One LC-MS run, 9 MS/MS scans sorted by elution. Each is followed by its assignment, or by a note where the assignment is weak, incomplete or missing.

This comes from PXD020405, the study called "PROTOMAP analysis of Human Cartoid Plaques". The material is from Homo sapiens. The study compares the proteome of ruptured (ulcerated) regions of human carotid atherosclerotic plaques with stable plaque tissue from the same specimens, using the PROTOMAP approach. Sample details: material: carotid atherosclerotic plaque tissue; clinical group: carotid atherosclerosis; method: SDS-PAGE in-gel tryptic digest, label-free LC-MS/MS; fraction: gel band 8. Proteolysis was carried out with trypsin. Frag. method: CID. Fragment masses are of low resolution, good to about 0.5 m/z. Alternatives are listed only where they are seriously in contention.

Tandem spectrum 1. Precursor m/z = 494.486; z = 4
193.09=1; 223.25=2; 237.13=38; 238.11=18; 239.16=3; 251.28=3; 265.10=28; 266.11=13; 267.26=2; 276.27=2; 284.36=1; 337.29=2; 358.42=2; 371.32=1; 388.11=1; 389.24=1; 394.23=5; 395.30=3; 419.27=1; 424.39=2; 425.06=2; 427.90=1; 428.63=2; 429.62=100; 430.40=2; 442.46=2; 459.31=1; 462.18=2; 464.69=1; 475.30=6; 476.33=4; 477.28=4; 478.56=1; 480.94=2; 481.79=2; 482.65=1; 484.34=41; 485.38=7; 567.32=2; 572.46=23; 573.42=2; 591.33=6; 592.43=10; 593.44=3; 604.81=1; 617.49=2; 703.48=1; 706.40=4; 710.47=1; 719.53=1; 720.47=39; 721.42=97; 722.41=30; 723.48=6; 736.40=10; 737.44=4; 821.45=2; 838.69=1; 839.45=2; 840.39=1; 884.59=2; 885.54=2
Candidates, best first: none found

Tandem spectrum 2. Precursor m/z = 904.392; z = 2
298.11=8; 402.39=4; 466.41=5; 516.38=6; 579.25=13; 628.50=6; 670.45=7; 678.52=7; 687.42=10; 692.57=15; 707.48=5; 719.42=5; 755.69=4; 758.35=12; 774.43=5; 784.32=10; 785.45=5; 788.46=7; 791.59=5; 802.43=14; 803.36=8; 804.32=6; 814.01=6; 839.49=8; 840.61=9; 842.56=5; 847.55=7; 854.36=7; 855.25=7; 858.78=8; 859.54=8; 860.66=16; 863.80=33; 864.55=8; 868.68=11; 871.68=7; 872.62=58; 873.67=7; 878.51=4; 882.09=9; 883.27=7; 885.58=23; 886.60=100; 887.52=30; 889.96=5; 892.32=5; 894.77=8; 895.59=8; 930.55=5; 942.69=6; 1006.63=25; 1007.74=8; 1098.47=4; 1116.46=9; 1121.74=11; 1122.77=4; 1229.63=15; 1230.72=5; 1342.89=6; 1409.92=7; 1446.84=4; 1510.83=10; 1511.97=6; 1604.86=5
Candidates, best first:
- C(+57.02)HTC(+57.02)QN(+0.98)GGTVILM(+15.99)DGK, confident, 99%
Annotation: 466.41 [y4]; 579.25 [y5]; 692.57 [y6]; 791.59 [y7]; 1006.63 [y10]; 1121.74 [y11]; 1409.92 [y13]; 1510.83 [y14]; 298.11 [b2]; 687.42 [b5]; 802.43 [b6]; 1116.46 [b10]; 1229.63 [b11]; 1342.89 [b12]; 1604.86 [b14]; 670.45 [b5-NH3]; 784.32 [b6-H2O]; 842.56 [b7-NH3]; 1098.47 [b10-H2O]; 895.59 [prec-H2O 2+]; 803.36 [b6 13C]; 1007.74 [y10 13C]; 1122.77 [y11 13C]; 1230.72 [b11 13C]; 1511.97 [y14 13C]

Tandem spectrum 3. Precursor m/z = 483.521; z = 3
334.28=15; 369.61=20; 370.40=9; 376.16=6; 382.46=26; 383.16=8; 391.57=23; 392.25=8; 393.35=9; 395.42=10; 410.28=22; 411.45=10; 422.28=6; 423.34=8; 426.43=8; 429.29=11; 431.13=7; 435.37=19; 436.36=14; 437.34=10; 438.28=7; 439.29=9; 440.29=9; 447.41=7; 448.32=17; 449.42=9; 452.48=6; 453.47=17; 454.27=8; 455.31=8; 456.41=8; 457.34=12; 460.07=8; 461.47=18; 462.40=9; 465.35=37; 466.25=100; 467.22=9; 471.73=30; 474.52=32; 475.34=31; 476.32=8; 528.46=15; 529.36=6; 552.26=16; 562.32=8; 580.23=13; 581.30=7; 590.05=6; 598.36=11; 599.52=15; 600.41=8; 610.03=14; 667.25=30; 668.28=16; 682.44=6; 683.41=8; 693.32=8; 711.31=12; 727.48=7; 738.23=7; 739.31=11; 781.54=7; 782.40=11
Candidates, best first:
- ETYGEMADC(+57.02)C(+71.04)AK, leaning, 75%
Annotation: 392.25 [y3]; 552.26 [y4]; 667.25 [y5]; 738.23 [y6]; 369.61 [y6 2+]; 435.37 [y7 2+]; 528.46 [y9 2+]; 610.03 [y10 2+]; 580.23 [b5]; 711.31 [b6]; 782.40 [b7]; 376.16 [b3-H2O]; 562.32 [b5-H2O]; 668.28 [y5 13C]

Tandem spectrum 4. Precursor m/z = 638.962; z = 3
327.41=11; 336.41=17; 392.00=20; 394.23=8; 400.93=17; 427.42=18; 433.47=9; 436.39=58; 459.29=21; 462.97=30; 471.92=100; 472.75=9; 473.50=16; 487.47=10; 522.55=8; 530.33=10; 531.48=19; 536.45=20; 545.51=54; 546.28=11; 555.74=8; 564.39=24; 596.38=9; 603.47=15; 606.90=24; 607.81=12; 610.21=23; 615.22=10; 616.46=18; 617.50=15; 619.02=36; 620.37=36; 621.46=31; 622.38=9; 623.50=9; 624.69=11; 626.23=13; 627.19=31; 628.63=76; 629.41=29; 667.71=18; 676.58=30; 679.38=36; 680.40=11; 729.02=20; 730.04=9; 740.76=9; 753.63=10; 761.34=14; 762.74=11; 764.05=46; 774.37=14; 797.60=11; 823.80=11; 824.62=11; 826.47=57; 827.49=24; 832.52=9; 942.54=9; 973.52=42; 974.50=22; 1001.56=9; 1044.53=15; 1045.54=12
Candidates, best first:
- (+27.99)-HRHPDEAAFFDTASTGK, leaning, 75%
Annotation: 564.39 [y6]; 679.38 [y7]; 826.47 [y8]; 973.52 [y9]; 487.47 [y9 2+]; 1044.53 [y10]; 522.55 [y10 2+]; 729.02 [y14 2+]; 797.60 [y15 2+]; 459.29 [b3]; 336.41 [b5 2+]; 400.93 [b6 2+]; 436.39 [b7 2+]; 942.54 [b8]; 471.92 [b8 2+]; 545.51 [b9 2+]; 619.02 [b10 2+]; 676.58 [b11 2+]; 462.97 [b8-H2O 2+]; 536.45 [b9-H2O 2+]; 827.49 [y8 13C]; 974.50 [y9 13C]; 1045.54 [y10 13C]

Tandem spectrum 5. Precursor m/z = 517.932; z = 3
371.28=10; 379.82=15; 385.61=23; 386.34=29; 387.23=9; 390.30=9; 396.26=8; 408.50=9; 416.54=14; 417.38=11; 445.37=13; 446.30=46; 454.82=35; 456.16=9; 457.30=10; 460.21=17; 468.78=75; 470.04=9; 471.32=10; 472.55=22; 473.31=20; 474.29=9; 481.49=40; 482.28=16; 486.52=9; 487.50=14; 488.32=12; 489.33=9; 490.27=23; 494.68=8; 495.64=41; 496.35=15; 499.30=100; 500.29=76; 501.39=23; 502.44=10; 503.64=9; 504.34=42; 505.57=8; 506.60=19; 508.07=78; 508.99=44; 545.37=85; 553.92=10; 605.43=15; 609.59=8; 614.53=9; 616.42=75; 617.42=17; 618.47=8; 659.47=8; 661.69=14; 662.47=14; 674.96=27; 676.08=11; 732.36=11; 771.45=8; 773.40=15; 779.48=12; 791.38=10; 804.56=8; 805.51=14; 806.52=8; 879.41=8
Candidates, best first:
- KLE(+14.02)NC(+57.02)NYAVELGK, leaning, 70%
- KIE(+14.02)NC(+57.02)NYAVELGK, doubtful, 10%
Annotation (best match): 446.30 [y4]; 545.37 [y5]; 616.42 [y6]; 779.48 [y7]; 390.30 [y7 2+]; 499.30 [b4]; 773.40 [b6]; 468.78 [b7 2+]; 504.34 [b8 2+]; 553.92 [b9 2+]; 674.96 [b11 2+]; 609.59 [b10-H2O 2+]; 617.42 [y6 13C]

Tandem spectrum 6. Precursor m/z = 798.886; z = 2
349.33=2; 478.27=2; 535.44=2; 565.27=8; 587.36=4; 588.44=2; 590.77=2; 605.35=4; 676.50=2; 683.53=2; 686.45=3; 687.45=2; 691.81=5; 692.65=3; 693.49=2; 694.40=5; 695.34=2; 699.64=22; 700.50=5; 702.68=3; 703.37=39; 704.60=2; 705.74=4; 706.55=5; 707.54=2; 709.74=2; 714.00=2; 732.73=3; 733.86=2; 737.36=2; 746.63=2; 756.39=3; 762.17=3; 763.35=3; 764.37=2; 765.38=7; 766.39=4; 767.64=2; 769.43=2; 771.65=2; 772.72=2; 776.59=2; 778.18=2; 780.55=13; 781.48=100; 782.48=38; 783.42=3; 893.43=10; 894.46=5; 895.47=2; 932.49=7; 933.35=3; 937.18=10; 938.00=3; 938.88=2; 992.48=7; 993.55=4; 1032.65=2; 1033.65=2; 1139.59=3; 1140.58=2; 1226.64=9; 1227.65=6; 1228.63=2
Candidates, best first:
- TLGVSFVQAESE(+14.02)C(+57.02)R, doubtful, 30%
- TLGVSFVQAESEC(+57.02)R(+14.02), doubtful, 10%
Annotation (best match): 478.27 [y3]; 565.27 [y4]; 694.40 [y5]; 765.38 [y6]; 893.43 [y7]; 992.48 [y8]; 1139.59 [y9]; 1226.64 [y10]; 605.35 [b6]; 1032.65 [b10]; 587.36 [b6-H2O]; 686.45 [b7-H2O]; 588.44 [b6-H2O 13C]; 695.34 [y5 13C]; 766.39 [y6 13C]; 894.46 [y7 13C]; 993.55 [y8 13C]; 1033.65 [b10 13C]; 1140.58 [y9 13C]; 1227.65 [y10 13C]

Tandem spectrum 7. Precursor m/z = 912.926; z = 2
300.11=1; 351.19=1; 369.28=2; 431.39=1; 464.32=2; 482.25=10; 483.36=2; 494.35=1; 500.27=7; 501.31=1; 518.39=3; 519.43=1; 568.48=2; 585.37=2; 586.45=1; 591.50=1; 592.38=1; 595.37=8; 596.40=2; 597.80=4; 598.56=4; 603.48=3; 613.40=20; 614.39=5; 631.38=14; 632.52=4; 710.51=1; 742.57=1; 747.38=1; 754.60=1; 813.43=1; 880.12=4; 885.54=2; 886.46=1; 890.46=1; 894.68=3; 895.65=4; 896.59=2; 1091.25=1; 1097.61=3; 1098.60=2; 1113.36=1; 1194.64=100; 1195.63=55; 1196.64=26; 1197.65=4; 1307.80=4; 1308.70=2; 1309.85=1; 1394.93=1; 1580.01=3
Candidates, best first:
- ISETSLPPDMYE(+14.02)C(+57.02)LR, leaning, 80%
- ISETSLPPDMYEC(+57.02)LR(+14.02), doubtful, 10%
Annotation (best match): 885.54 [y6]; 1097.61 [y8]; 1194.64 [y9]; 597.80 [y9 2+]; 1307.80 [y10]; 518.39 [b5]; 631.38 [b6]; 500.27 [b5-H2O]; 613.40 [b6-H2O]; 710.51 [b7-H2O]; 603.48 [a6]; 501.31 [b5-H2O 13C]; 519.43 [b5 13C]; 632.52 [b6 13C]; 886.46 [y6 13C]; 1098.60 [y8 13C]; 1195.63 [y9 13C]; 1308.70 [y10 13C]

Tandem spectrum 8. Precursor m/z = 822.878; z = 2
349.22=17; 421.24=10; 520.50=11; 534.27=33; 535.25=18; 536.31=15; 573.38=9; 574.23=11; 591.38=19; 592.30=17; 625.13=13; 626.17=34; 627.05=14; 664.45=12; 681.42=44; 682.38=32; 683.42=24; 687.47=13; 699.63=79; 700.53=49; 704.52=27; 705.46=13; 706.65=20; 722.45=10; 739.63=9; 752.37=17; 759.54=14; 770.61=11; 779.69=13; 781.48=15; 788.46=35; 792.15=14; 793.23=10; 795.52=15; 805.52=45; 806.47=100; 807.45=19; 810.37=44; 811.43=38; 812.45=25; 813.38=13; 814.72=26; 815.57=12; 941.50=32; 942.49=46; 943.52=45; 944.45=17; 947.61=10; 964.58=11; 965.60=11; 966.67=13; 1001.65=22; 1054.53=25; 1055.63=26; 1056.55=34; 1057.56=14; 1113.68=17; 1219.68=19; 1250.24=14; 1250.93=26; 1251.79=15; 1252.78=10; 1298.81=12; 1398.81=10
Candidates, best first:
- ALDQYLMEFNAC(+57.02)R(+14.02), fairly confident, 90%
Annotation: 349.22 [y2]; 534.27 [y4]; 681.42 [y5]; 810.37 [y6]; 941.50 [y7]; 1054.53 [y8]; 591.38 [b5]; 704.52 [b6]; 964.58 [b8]; 573.38 [b5-H2O]; 574.23 [b5-NH3]; 687.47 [b6-NH3]; 705.46 [b6 13C]

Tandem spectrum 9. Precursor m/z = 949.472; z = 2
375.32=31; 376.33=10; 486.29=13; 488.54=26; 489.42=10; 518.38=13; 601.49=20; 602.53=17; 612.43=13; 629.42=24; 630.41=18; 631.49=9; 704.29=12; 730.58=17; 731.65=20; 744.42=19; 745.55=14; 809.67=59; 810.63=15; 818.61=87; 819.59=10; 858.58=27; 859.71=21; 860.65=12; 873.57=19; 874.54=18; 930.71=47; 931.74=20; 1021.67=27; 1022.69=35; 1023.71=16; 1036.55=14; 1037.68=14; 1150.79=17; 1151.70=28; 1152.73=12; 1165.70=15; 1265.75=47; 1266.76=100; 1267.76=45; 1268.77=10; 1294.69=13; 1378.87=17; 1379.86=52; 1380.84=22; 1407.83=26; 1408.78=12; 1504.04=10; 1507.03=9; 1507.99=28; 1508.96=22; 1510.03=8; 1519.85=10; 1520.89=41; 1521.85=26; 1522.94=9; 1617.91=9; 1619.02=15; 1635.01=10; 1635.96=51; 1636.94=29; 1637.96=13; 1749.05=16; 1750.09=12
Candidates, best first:
- LDFSDTMVQQKLDDIK selected as M+2, tentative, 40%
- LDFSDTMVQQ(+0.98)KLDDIK selected as M+1, doubtful, 5%
Annotation (best match): 375.32 [y3]; 731.65 [y6]; 1520.89 [y13]; 376.33 [b3]; 1165.70 [b10]; 1265.75 [a11]; 1378.87 [a12]